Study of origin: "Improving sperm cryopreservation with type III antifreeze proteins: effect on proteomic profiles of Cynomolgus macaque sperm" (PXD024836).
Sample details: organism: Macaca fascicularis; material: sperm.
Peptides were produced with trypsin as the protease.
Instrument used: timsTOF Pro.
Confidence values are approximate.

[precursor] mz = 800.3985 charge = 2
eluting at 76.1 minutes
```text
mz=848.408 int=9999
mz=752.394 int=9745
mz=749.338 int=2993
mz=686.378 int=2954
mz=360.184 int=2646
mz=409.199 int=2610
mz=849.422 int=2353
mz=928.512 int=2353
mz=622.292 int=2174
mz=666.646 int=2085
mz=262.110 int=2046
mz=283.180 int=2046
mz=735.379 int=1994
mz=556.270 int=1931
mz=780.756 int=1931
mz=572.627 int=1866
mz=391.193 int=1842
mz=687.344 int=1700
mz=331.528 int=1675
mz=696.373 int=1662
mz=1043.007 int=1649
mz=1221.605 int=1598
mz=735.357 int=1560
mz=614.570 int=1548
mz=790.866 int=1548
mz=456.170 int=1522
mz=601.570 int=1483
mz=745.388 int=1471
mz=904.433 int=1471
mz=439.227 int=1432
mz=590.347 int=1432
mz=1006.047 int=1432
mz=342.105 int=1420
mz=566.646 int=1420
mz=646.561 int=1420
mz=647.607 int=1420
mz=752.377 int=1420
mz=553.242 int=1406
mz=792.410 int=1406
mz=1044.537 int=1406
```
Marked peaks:
int(YLN)	391.193
y(4)	556.270
y(6)-NH3	735.379
b(7)	749.338
y(6)	752.394
b(8)	848.408
b(10)	1044.537
Assignment: IQESAGYVPVYLNF - low, 60%
Observed mass: 1598.782 Da